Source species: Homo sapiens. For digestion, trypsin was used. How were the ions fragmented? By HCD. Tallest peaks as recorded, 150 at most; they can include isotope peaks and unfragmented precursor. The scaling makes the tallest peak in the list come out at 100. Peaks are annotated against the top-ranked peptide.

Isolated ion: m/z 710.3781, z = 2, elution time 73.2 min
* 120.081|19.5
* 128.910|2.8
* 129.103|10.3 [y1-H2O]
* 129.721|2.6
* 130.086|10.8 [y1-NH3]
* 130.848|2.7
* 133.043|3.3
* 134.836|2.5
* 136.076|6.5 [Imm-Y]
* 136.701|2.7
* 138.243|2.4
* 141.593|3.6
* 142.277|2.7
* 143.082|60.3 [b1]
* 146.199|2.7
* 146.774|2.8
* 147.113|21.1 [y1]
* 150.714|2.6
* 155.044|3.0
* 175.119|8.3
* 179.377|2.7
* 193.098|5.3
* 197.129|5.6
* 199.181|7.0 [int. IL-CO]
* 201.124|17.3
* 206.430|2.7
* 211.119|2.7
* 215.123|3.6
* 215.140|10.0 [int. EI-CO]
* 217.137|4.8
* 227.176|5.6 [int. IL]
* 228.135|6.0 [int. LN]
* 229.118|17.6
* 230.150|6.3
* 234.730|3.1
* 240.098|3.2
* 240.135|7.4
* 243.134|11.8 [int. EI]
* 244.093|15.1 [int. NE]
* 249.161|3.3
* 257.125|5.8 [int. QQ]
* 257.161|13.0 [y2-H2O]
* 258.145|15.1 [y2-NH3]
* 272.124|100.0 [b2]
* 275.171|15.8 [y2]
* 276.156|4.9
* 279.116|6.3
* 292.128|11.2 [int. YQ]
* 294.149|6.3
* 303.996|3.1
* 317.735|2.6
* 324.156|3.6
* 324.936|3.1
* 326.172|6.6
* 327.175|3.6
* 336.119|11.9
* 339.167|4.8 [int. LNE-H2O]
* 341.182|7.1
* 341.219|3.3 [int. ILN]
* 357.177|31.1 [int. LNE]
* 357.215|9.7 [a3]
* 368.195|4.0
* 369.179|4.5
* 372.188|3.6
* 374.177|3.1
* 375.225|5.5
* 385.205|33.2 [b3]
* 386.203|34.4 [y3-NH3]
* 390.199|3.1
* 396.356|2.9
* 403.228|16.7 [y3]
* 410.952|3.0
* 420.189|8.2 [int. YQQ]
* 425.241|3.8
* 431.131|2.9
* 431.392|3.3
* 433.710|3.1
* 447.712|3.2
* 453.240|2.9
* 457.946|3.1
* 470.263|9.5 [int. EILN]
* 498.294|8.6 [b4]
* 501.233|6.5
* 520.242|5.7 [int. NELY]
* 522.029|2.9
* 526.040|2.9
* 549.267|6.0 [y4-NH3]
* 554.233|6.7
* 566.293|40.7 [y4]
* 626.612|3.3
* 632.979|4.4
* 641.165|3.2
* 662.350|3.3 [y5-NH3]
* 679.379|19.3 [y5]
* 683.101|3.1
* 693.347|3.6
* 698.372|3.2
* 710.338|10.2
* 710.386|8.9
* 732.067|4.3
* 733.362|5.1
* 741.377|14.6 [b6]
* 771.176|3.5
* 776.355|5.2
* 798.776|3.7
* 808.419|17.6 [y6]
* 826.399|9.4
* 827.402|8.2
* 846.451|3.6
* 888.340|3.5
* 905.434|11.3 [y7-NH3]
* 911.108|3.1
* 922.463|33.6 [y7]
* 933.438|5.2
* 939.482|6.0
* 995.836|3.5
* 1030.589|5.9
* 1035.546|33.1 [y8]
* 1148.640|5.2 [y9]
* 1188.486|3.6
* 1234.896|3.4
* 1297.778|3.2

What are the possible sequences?
(+43.01)-VEILNELYQQK, probability 99%

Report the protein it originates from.
Transport and Golgi organization protein 1 homolog (MIA3, Q5JRA6), residues 1520 to 1530.

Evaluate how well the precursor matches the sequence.
The calculated m/z equals 710.3775; accordingly, the error equals +0.8 ppm.

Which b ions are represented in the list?
b1, b2, b3, b4 and b6.

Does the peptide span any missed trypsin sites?
No, none.